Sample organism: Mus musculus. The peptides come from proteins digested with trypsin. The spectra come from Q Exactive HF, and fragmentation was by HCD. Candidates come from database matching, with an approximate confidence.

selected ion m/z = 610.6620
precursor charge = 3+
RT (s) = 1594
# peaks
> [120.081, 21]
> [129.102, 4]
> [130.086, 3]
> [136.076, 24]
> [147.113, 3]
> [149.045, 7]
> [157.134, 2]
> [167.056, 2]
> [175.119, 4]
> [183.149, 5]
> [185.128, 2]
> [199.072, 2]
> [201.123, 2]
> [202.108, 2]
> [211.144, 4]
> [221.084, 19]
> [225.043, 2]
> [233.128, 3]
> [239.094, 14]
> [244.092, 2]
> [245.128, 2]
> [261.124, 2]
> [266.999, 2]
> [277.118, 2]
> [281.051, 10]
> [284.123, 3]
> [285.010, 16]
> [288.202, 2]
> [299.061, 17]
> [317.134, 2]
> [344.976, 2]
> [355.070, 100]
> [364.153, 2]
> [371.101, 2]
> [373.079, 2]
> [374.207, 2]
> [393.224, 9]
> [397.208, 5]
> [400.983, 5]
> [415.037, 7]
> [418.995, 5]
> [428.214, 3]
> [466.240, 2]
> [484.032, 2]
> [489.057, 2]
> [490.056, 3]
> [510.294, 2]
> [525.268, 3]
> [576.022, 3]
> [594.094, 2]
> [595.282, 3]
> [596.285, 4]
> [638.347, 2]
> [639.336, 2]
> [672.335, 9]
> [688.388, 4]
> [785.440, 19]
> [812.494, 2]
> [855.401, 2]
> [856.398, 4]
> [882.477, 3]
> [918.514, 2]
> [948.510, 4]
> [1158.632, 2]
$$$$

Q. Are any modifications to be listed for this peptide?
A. Modifications to report: none.

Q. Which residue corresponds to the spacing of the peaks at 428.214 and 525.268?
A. Observed 97.054, residue mass 97.053, matched to proline (P).

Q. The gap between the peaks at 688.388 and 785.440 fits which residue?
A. The residue mass of proline (P) is 97.053, which matches the gap of 97.052.

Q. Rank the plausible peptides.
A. LAQDPFPLYPGELLEK (0.99)

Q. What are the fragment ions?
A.
m/z 147.113: y_1
m/z 688.388: y_6
m/z 785.440: y_7
m/z 393.224: y_7^2
m/z 948.510: y_8
m/z 1158.632: y_10
m/z 185.128: b_2
m/z 428.214: b_4
m/z 525.268: b_5
m/z 672.335: b_6
m/z 882.477: b_8
m/z 129.102: y_1-H2O
m/z 130.086: y_1-NH3
m/z 466.240: y_8-NH3^2
m/z 157.134: a_2
m/z 284.123: int. PGE
m/z 374.207: int. PLY
m/z 397.208: int. PGEL
m/z 510.294: int. PGELL
m/z 639.336: int. PGELLE
m/z 120.081: F immonium
m/z 136.076: Y immonium

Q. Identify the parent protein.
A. Major vault protein (Mvp, Q9EQK5), residues 92 to 107.